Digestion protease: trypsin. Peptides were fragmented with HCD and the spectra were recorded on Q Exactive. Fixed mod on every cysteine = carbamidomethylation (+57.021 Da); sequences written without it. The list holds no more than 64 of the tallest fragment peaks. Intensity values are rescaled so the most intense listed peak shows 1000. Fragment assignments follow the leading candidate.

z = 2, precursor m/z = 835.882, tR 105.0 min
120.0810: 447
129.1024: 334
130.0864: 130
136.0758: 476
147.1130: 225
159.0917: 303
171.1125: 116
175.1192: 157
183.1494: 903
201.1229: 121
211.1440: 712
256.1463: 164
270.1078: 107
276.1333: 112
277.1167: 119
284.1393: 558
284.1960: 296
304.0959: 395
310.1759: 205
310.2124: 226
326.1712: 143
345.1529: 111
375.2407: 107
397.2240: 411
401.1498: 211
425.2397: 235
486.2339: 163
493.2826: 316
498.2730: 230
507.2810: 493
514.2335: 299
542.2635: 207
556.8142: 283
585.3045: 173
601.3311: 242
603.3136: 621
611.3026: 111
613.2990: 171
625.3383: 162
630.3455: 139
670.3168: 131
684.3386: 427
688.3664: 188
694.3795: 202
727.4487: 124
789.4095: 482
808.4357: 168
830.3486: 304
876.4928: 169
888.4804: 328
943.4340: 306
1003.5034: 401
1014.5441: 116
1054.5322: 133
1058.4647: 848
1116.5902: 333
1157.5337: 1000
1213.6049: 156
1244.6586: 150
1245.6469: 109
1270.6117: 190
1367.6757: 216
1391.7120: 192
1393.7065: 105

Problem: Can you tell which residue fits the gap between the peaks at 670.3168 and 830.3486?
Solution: The residue mass of cysteine (C) with carbamidomethylation is 160.0306, which matches the gap of 160.0318.

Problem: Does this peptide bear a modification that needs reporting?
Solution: Nope.

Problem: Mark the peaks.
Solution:
147.1130 → y1
310.1759 → y2
542.2635 → y4
670.3168 → y5
830.3486 → y6
943.4340 → y7
1058.4647 → y8
1157.5337 → y9
1270.6117 → y10
1367.6757 → y11
684.3386 → y11²⁺
304.0959 → b3
401.1498 → b4
514.2335 → b5
613.2990 → b6
129.1024 → y1-H2O
130.0864 → y1-NH3
486.2339 → a5
585.3045 → a6
270.1078 → int GDP
310.2124 → int PIV
326.1712 → int DPI
425.2397 → int DPIV
136.0758 → immonium Y

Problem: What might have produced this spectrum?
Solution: MGDPIVDLCQTMYK, probability 0.99

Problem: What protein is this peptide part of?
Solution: beta-N-acetylhexosaminidase (NEMVEDRAFT_v1g201552, A7RSQ4), residues 713 to 726.

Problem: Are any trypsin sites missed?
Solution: It has none.

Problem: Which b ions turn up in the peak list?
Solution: b3, b4, b5 and b6.